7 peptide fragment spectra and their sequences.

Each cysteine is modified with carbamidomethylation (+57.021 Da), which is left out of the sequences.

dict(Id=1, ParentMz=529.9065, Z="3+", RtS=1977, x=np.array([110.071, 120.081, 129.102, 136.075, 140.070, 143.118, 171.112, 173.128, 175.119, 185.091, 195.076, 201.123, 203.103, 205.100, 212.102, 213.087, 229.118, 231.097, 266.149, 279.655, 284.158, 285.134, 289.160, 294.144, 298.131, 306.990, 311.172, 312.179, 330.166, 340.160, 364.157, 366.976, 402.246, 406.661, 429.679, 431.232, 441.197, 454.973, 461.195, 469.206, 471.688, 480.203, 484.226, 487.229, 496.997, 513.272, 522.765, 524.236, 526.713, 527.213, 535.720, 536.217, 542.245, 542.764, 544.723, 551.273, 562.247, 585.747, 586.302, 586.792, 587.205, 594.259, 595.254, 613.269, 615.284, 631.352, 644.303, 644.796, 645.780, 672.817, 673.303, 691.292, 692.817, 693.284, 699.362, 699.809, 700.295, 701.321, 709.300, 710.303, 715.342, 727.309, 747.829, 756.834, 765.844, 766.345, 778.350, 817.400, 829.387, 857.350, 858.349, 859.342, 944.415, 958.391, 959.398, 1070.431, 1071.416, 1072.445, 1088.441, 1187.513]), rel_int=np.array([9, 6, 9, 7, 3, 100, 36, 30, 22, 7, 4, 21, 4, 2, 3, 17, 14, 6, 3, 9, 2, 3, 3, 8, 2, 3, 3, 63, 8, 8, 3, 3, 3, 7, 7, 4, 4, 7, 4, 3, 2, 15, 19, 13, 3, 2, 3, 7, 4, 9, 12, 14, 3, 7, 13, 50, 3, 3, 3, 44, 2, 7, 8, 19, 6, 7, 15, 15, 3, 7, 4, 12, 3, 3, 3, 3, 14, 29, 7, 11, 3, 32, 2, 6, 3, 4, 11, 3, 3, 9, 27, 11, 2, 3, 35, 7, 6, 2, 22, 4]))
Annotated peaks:
175.119 y1
312.179 y2
484.226 y4
613.269 y5
727.309 y6
364.157 y6++
858.349 y7
429.679 y7++
959.398 y8
480.203 y8++
1088.441 y9
544.723 y9++
1187.513 y10
594.259 y10++
709.300 y12++
171.112 b2
205.100 y3-H2O++
595.254 y5-H2O
298.131 y5-H2O++
471.688 y8-NH3++
1070.431 y9-H2O
1071.416 y9-NH3
535.720 y9-H2O++
585.747 y10-NH3++
700.295 y12-H2O++
143.118 a2
173.128 int TV-CO
201.123 int TV
203.103 int Q[Deamidated]T-CO
213.087 int Q[Deamidated]T-H2O
229.118 int VQ[Deamidated]
231.097 int Q[Deamidated]T
330.166 int VQ[Deamidated]T
110.071 H immonium
536.217 y9-H2O++ 13C
Assignment: AVQ[Deamidated]TVETMNEGDHR
Certainty: 0.99
Next best: nothing close
Cleavages seen: 10 of 13
Measured neutral mass: 1586.698 Da

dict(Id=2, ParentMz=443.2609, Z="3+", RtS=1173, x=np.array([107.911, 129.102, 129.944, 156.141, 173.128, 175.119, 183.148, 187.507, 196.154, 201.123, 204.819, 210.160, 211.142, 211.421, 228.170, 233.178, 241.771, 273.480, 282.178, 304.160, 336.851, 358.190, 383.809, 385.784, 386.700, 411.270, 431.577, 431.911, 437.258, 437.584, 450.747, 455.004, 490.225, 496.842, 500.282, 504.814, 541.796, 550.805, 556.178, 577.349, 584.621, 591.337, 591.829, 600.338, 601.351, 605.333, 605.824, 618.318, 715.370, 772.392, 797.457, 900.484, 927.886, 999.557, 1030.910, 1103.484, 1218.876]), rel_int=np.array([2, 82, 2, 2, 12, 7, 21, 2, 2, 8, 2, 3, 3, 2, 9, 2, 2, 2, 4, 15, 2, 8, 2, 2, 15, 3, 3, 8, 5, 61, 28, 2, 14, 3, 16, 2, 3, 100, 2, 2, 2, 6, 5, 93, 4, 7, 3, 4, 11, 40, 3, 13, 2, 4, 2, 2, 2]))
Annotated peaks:
175.119 y1
304.160 y2
490.225 y4
618.318 y5
715.370 y6
358.190 y6++
772.392 y7
386.700 y7++
900.484 y8
450.747 y8++
999.557 y9
500.282 y9++
550.805 y10++
600.338 y11++
228.170 b2
541.796 y10-H2O++
591.337 y11-H2O++
591.829 y11-NH3++
210.160 b2-H2O
211.142 b2-NH3
437.258 precursor-H2O+++
437.584 precursor-NH3+++
173.128 int VT-CO
201.123 int VT
411.270 int KGPK
Assignment: KVTVKGPKGEER
Certainty: 0.99
Next best: nothing close
Cleavages seen: 10 of 11
Measured neutral mass: 1326.761 Da

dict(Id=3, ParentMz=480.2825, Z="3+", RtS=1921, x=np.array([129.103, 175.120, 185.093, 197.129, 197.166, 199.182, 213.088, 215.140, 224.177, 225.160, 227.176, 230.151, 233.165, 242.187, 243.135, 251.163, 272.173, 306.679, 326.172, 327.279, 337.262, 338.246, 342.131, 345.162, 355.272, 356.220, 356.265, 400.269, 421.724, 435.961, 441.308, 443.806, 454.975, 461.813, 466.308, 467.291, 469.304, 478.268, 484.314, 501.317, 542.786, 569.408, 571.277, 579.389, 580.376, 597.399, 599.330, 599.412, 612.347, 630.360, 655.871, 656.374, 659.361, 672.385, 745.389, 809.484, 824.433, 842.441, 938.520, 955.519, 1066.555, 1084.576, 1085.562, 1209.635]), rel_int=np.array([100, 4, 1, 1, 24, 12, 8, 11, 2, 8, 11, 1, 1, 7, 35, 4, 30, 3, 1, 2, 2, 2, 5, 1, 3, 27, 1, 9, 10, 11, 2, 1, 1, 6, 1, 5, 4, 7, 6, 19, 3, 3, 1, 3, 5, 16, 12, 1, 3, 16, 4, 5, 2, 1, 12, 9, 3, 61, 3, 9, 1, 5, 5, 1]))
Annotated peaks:
175.120 y1
272.173 y2
400.269 y3
501.317 y4
251.163 y4++
630.360 y5
745.389 y6
842.441 y7
421.724 y7++
955.519 y8
478.268 y8++
1084.576 y9
542.786 y9++
599.330 y10++
655.871 y11++
242.187 b2
355.272 b3
484.314 b4
597.399 b5
809.484 b7
938.520 b8
612.347 y5-H2O
306.679 y5-H2O++
824.433 y7-H2O
1066.555 y9-H2O
224.177 b2-H2O
225.160 b2-NH3
337.262 b3-H2O
338.246 b3-NH3
466.308 b4-H2O
467.291 b4-NH3
579.389 b5-H2O
580.376 b5-NH3
327.279 a3
569.408 a5
185.093 int PD-CO
199.182 int IL-CO
213.088 int PD
215.140 int LE-CO
227.176 int IL
230.151 int TK
243.135 int LE
326.172 int LPD
342.131 int PDE
356.220 int ILE
469.304 int ILEL
571.277 int PDETK
656.374 y11++ 13C
Assignment: KILELPDETKPR
Certainty: 0.99
Next best: nothing close
Cleavages seen: 11 of 11
Measured neutral mass: 1437.826 Da

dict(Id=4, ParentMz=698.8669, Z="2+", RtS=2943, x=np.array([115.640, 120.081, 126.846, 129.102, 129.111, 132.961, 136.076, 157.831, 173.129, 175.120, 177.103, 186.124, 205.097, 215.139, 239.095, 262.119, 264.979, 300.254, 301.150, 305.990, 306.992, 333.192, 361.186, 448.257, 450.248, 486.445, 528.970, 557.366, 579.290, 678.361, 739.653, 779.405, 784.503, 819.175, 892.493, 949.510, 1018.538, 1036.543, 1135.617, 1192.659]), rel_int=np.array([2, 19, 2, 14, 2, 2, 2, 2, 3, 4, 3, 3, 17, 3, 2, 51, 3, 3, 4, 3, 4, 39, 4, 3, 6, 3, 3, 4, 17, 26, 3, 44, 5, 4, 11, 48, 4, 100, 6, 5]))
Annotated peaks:
175.120 y1
450.248 y3
579.290 y4
678.361 y5
779.405 y6
892.493 y7
949.510 y8
1036.543 y9
1135.617 y10
205.097 b2
262.119 b3
361.186 b4
1018.538 y9-H2O
177.103 a2
333.192 a4
215.139 int LT
301.150 int GGVS
120.081 F immonium
Assignment: FGGVSGLTVEQFR
Certainty: 0.99
Next best: nothing close
Cleavages seen: 10 of 12
Measured neutral mass: 1395.719 Da

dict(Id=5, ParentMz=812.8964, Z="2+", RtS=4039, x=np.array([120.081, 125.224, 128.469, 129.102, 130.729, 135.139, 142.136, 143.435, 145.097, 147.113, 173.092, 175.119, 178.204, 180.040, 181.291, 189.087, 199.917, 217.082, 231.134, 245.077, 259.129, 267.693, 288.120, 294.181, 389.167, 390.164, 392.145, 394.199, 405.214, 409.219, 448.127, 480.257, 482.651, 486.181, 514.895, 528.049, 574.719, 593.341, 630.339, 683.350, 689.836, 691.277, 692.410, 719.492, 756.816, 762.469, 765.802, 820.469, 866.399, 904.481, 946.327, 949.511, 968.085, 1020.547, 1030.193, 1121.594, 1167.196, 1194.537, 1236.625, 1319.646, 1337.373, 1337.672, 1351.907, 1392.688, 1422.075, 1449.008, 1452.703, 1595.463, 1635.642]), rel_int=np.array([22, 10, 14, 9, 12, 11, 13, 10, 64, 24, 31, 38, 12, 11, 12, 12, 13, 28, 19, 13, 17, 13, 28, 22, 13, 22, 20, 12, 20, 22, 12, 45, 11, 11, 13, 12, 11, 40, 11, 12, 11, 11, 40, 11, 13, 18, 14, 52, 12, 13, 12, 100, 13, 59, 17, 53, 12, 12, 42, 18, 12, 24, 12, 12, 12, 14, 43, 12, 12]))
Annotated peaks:
175.119 y1
409.219 y3
480.257 y4
593.341 y5
692.410 y6
820.469 y7
949.511 y8
1020.547 y9
1121.594 y10
1236.625 y11
1337.672 y12
1452.703 y13
173.092 b2
288.120 b3
389.167 b4
486.181 b5-H2O
145.097 a2
189.087 int DT-CO
217.082 int DT
120.081 F immonium
Assignment: TADTDTAEQVIASFR
Certainty: 0.99
Next best: nothing close
Cleavages seen: 12 of 14
Measured neutral mass: 1623.778 Da

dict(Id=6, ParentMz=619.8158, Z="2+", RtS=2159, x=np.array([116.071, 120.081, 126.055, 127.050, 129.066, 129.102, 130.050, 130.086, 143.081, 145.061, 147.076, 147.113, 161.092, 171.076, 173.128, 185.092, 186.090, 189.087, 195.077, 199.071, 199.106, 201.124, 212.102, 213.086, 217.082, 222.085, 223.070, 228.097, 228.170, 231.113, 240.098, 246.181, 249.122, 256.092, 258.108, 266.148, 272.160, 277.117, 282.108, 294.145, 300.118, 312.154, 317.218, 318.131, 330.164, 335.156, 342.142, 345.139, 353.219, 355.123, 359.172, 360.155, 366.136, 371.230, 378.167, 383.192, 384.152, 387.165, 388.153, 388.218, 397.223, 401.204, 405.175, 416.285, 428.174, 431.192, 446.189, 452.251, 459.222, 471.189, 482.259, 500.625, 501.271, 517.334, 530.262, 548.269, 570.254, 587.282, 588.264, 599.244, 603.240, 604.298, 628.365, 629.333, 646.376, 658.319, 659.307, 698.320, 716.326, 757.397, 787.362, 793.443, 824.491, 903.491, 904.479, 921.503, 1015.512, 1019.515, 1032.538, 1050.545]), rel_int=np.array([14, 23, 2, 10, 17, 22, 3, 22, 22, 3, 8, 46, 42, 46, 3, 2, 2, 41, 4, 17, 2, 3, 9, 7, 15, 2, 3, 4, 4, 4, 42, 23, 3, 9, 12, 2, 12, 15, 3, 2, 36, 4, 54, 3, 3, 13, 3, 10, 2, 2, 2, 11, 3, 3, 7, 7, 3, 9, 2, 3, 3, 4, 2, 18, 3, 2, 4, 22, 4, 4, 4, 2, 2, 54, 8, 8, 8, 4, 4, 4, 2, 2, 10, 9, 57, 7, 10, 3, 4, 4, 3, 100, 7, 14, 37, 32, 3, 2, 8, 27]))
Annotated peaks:
147.113 y1
246.181 y2
317.218 y3
416.285 y4
517.334 y5
646.376 y6
793.443 y7
397.223 y7++
921.503 y8
1050.545 y9
189.087 b2
318.131 b3
446.189 b4
129.102 y1-H2O
130.086 y1-NH3
228.170 y2-H2O
628.365 y6-H2O
388.218 y7-H2O++
903.491 y8-H2O
904.479 y8-NH3
452.251 y8-H2O++
1032.538 y9-H2O
171.076 b2-H2O
300.118 b3-H2O
428.174 b4-H2O
161.092 a2
173.128 int TV-CO
199.071 int SE-H2O
201.124 int TV
217.082 int SE
240.098 int EQ-H2O
249.122 int FE-CO
258.108 int EQ
272.160 int TVA
277.117 int FE
312.154 int ETV-H2O
330.164 int ETV
345.139 int SEQ
360.155 int FET-H2O
371.230 int TVAV
378.167 int FET
387.165 int EQF-H2O
401.204 int ETVA
405.175 int EQF
120.081 F immonium
Assignment: TSEQFETVAVK
Certainty: 0.99
Next best: nothing close
Cleavages seen: 9 of 10
Measured neutral mass: 1237.617 Da

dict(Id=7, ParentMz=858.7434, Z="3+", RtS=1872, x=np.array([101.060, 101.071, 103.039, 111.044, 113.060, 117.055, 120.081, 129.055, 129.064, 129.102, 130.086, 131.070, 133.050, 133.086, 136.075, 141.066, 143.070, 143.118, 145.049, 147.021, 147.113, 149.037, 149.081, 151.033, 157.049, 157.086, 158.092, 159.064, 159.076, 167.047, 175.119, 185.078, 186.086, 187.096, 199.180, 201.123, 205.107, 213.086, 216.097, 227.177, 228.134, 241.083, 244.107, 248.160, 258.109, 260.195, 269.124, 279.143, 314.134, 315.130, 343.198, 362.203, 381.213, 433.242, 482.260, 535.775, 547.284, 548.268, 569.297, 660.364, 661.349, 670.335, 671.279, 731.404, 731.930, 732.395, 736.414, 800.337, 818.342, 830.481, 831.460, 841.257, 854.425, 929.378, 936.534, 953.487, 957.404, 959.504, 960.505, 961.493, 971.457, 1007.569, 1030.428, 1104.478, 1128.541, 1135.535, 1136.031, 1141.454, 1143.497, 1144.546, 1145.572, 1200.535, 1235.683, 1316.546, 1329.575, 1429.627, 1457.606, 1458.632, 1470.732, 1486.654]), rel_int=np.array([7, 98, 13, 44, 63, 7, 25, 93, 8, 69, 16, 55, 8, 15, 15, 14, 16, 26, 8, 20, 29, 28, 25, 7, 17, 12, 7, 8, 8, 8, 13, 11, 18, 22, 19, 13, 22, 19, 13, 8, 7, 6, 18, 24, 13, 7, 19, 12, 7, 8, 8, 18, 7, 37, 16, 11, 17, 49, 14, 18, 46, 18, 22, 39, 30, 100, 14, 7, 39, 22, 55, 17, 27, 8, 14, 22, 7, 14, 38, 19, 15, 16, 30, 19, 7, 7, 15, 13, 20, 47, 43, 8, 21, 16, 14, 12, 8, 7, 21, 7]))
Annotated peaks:
147.113 y1
248.160 y2
362.203 y3
433.242 y4
548.268 y5
661.349 y6
732.395 y7
831.460 y8
960.505 y9
1145.572 y11
1470.732 y14
1144.546 y21++
159.076 b2
957.404 b9
1104.478 b10
1316.546 b12
1429.627 b13
1486.654 b14
129.102 y1-H2O
130.086 y1-NH3
535.775 y10-H2O++
1128.541 y11-NH3
1135.535 y21-H2O++
1136.031 y21-NH3++
141.066 b2-H2O
269.124 b3-H2O
315.130 int GQE
671.279 int PSSFHD
101.071 Q immonium
120.081 F immonium
Assignment: ASQPSSFHDFPDLGQEVALN[Deamidated]ANTK
Certainty: 0.95
Next best: nothing close
Cleavages seen: 16 of 23
Measured neutral mass: 2573.208 Da

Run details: Taxonomy: Homo sapiens. Fragmented by HCD.